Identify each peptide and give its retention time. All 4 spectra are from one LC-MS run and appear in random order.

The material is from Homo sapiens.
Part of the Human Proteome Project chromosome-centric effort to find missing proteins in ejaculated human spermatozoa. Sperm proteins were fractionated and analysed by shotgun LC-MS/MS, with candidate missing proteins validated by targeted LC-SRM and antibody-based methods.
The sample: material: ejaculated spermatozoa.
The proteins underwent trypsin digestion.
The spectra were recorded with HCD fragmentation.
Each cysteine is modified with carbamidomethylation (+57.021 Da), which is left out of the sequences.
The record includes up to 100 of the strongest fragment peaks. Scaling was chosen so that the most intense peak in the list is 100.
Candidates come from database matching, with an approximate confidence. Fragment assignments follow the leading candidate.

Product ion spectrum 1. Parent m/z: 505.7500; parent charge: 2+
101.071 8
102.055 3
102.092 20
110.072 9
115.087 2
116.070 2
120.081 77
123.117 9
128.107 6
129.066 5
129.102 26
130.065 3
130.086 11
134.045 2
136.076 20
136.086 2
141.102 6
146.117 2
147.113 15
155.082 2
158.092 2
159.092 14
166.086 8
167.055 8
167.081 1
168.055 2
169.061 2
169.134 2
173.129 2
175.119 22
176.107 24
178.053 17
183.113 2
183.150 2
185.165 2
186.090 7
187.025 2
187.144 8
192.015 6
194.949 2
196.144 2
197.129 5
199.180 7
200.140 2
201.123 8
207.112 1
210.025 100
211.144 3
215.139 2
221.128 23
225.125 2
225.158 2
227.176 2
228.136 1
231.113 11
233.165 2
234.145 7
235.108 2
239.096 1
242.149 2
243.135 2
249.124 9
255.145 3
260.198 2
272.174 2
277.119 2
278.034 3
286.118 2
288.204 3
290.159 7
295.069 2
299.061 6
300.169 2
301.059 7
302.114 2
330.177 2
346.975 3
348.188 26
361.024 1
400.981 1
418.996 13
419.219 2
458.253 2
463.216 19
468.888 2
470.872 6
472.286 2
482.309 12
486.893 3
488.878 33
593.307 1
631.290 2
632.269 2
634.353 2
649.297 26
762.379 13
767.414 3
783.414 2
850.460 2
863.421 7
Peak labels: [(147.113, "y1+"), (234.145, "y2+"), (348.188, "y4+"), (463.216, "y5+"), (649.297, "y6+"), (762.379, "y7+"), (863.421, "y8+"), (249.124, "b2+"), (129.102, "y1-H2O+"), (130.086, "y1-NH3+"), (330.177, "y4-H2O+"), (166.086, "y4-NH3++"), (631.290, "y6-H2O+"), (632.269, "y6-NH3+"), (231.113, "b2-H2O+"), (221.128, "a2+"), (120.081, "immonium F"), (159.092, "immonium W")]
Potential peptides:
- FTIWDGGSK | very strong, 99%
RT (min): 35.3

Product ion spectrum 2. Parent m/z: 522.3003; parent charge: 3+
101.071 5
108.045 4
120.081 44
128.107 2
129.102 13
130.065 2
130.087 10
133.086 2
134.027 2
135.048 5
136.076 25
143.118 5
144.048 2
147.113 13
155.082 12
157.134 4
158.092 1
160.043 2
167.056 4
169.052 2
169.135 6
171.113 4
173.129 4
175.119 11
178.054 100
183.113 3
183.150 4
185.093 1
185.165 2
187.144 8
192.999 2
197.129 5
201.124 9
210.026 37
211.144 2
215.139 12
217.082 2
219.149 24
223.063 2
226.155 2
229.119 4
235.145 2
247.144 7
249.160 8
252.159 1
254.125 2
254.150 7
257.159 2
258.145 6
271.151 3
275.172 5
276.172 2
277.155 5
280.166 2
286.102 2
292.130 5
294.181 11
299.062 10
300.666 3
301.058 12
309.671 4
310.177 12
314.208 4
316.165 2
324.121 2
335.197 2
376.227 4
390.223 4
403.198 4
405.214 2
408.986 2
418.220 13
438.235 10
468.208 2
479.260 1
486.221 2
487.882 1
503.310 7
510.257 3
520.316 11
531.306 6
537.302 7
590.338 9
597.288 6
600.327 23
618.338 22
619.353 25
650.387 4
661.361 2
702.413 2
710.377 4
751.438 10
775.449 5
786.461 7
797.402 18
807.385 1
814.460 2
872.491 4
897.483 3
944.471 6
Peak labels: [(147.113, "y1+"), (275.172, "y2+"), (438.235, "y3+"), (537.302, "y4+"), (650.387, "y5+"), (751.438, "y6+"), (376.227, "y6++"), (271.151, "b2+"), (418.220, "b3+"), (531.306, "b4+"), (618.338, "b5+"), (309.671, "b5++"), (814.460, "b7+"), (129.102, "y1-H2O+"), (130.087, "y1-NH3+"), (257.159, "y2-H2O+"), (258.145, "y2-NH3+"), (254.125, "b2-NH3+"), (600.327, "b5-H2O+"), (300.666, "b5-H2O++"), (897.483, "b8-H2O+"), (390.223, "a3+"), (503.310, "a4+"), (590.338, "a5+"), (786.461, "a7+"), (314.208, "internal VTL"), (101.071, "immonium Q"), (120.081, "immonium F"), (136.076, "immonium Y")]
Potential peptides:
- RNFISPVTLVYQK | very strong, 99%
RT (min): 38.4

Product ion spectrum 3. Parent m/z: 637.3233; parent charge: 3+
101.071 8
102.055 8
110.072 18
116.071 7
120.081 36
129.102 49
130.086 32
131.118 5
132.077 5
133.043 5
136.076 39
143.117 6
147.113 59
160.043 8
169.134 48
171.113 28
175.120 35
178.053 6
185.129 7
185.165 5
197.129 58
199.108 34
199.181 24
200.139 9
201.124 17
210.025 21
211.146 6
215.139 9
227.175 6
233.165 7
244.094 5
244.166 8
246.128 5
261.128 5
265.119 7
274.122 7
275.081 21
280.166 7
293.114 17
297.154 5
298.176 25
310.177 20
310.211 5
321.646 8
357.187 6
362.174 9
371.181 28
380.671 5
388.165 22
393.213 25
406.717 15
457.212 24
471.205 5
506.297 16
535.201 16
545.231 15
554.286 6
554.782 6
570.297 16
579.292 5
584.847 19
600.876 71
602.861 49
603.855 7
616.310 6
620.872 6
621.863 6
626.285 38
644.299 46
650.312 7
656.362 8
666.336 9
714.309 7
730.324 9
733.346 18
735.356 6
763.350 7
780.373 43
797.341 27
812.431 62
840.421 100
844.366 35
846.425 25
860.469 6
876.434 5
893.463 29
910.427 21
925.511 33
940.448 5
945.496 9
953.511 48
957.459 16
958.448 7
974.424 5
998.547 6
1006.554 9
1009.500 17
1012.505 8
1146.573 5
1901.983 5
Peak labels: [(147.113, "y1+"), (310.177, "y2+"), (457.212, "y3+"), (570.297, "y4+"), (730.324, "y5+"), (844.366, "y6+"), (957.459, "y7+"), (644.299, "b6+"), (371.181, "b7++"), (840.421, "b8+"), (953.511, "b9+"), (129.102, "y1-H2O+"), (130.086, "y1-NH3+"), (393.213, "y3-CH4SO+"), (506.297, "y4-CH4SO+"), (780.373, "y6-CH4SO+"), (626.285, "b6-H2O+"), (362.174, "b7-H2O++"), (812.431, "a8+"), (925.511, "a9+"), (310.211, "internal PVL"), (388.165, "internal LNC"), (535.201, "internal NCLM[Oxidation]"), (102.055, "immonium E"), (133.043, "immonium C(cam)"), (136.076, "immonium Y")]
Potential peptides:
- VDREGSPVLLNCLM[Oxidation]YK | very strong, 99%
RT (min): 37.2

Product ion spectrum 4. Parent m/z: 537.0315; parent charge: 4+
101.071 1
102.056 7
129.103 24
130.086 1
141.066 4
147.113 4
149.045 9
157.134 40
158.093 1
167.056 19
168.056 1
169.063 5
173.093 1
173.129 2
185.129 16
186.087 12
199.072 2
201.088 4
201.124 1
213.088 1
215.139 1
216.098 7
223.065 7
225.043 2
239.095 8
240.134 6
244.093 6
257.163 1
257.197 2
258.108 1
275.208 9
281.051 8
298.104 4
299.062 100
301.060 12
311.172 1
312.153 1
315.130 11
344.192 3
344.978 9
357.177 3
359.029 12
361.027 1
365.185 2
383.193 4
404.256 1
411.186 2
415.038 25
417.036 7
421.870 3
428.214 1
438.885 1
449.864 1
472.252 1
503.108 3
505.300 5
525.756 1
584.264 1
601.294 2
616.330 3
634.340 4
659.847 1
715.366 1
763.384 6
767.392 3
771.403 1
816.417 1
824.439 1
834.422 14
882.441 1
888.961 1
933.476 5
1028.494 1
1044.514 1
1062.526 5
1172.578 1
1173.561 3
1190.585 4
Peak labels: [(147.113, "y1+"), (275.208, "y2+"), (505.300, "y4+"), (634.340, "y5+"), (763.384, "y6+"), (834.422, "y7+"), (1062.526, "y9+"), (1190.585, "y10+"), (659.847, "y11++"), (767.392, "y13++"), (185.129, "b2+"), (129.103, "y1-H2O+"), (130.086, "y1-NH3+"), (257.197, "y2-H2O+"), (616.330, "y5-H2O+"), (816.417, "y7-H2O+"), (1044.514, "y9-H2O+"), (1172.578, "y10-H2O+"), (1173.561, "y10-NH3+"), (715.366, "y12-NH3++"), (157.134, "a2+"), (315.130, "internal ANE"), (344.192, "internal SQK"), (357.177, "internal NEI"), (428.214, "internal LANE"), (472.252, "internal SQKQ"), (101.071, "immonium Q"), (102.056, "immonium E")]
Potential peptides:
- ALANEISQKQEVAEETEKK | very strong, 99%
RT (min): 21.9